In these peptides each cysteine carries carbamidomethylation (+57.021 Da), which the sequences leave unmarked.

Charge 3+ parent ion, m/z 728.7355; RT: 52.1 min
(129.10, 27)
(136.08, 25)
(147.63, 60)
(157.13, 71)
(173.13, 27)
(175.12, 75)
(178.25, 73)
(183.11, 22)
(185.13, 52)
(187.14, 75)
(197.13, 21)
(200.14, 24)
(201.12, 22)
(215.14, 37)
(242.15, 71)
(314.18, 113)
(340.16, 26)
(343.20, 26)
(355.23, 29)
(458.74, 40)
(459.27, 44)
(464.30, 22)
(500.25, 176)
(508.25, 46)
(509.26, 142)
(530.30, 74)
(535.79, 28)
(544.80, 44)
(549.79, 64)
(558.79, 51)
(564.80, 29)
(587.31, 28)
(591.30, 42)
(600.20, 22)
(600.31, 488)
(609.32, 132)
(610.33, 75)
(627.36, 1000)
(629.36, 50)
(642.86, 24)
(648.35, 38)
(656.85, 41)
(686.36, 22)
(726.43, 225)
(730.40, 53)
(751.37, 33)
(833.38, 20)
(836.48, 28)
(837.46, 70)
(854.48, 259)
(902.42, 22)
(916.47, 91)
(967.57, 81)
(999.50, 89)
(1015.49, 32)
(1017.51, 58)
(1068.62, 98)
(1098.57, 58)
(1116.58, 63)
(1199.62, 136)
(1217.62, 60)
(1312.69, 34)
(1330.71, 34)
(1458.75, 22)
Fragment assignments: 157.13 -> a2+ | 173.13 -> TV-CO internal | 175.12 -> y1+ | 183.11 -> TV-H2O internal | 185.13 -> b2+ | 187.14 -> TI-CO internal | 197.13 -> VP internal | 201.12 -> TV internal | 215.14 -> TI internal | 242.15 -> IQ internal | 314.18 -> y6++ | 340.16 -> PAGN internal | 343.20 -> TIQ internal | 355.23 -> b4+ | 458.74 -> b9++ | 459.27 -> y4+ | 500.25 -> b10-H2O++ | 509.26 -> b10++ | 530.30 -> y5+ | 549.79 -> b11-H2O++ | 558.79 -> b11++ | 600.31 -> b12-H2O++ | 609.32 -> b12++ | 610.33 -> y6-NH3+ | 627.36 -> y6+ | 629.36 -> b6+ | 656.85 -> b13-H2O++ | 726.43 -> y7+ | 730.40 -> b7+ | 837.46 -> y8-NH3+ | 854.48 -> y8+ | 916.47 -> b9+ | 967.57 -> y9+ | 999.50 -> b10-H2O+ | 1017.51 -> b10+ | 1068.62 -> y10+ | 1098.57 -> b11-H2O+ | 1116.58 -> b11+ | 1199.62 -> b12-H2O+ | 1217.62 -> b12+ | 1312.69 -> b13-H2O+ | 1330.71 -> b13+
Ranked matches: {"ALLGHHTGETVTIQVPAGNLR": "very high"}
Mods: none; Monoisotopic mass: 2183.1811 Da; Precursor error: +1.6 ppm; Intensity explained: 86%; Cleavages seen: 14 of 20; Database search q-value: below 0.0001; Taxon: Moorella thermoacetica; Precursor neutral mass: 2183.185 Da; Order not shown by the fragments: A1-L2, L3-G4, G8-E9, G18-L20

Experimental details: Origin (species): Moorella thermoacetica ATCC 39073. Conditions of this sample: strain: ATCC 39073. Digestion protease: trypsin. Acquisition details: instrument Orbitrap Fusion Lumos, fragmentation HCD.